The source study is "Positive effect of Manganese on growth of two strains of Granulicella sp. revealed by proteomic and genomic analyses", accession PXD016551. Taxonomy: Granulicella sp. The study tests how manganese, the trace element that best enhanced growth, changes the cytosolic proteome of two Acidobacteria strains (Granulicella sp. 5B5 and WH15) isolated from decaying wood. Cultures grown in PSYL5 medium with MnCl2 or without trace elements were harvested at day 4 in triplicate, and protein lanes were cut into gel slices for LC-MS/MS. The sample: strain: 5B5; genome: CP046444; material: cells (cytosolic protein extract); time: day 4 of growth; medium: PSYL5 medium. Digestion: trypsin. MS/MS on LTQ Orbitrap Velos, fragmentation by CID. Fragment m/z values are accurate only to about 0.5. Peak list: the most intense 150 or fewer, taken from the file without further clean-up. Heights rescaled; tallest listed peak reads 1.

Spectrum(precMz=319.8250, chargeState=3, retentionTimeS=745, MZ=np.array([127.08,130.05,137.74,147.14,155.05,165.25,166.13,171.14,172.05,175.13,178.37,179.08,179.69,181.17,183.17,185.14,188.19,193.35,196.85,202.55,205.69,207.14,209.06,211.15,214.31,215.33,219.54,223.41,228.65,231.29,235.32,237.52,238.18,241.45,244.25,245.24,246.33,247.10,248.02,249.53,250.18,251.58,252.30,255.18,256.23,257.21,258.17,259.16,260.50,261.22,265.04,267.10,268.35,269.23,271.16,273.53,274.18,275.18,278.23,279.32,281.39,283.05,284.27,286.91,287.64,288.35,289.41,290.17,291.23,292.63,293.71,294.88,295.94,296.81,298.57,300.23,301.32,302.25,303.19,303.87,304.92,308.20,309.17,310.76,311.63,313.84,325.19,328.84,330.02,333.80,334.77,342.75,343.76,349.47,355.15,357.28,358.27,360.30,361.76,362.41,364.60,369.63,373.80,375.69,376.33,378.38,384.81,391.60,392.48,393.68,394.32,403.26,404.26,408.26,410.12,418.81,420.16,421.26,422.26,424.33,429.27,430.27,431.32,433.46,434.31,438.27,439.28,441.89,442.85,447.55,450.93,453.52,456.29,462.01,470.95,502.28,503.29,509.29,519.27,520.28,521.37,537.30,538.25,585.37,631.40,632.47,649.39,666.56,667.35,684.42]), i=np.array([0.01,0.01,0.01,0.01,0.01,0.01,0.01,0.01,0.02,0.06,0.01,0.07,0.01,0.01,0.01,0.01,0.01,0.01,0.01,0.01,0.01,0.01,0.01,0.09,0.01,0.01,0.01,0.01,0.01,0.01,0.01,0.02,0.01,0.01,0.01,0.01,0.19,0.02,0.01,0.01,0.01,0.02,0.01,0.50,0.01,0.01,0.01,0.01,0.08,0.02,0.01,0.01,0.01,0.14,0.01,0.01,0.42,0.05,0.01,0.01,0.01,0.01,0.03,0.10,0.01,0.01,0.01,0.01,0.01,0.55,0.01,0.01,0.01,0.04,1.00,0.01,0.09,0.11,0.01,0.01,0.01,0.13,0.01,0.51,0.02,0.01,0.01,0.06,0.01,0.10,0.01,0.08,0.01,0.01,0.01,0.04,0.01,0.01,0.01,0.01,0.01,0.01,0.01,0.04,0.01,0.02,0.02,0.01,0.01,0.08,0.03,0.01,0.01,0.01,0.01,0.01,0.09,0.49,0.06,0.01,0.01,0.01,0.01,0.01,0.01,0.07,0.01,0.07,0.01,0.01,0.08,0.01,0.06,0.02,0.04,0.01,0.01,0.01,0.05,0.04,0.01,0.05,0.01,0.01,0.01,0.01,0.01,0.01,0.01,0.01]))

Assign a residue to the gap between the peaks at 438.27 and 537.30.
The gap equals 99.03 and corresponds to valine (V), which has a residue mass of 99.07.

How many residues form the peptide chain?
It contains 8 residues.

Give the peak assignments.
175.13 = y1 +R, 274.18 = y2 +V, 421.26 = y3 +M(ox), 393.68 = y6²⁺ +HEV, 450.93 = y7²⁺ +N, 438.27 = b4, 537.30 = b5 +V, 269.23 = b5²⁺, 342.75 = b6²⁺ +M(ox), 420.16 = b4-H2O, 519.27 = b5-H2O, 333.80 = b6-H2O²⁺, 422.26 = y3 M+1, 439.28 = b4 M+1, 538.25 = b5 M+1

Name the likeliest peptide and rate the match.
GNHEVM(ox)VR - high, 99%

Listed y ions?
y1, y2, y3, y6 and y7.

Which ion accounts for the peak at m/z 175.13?
The identity of the m/z 175.13 peak is y1: the last residue (R), charge 1+.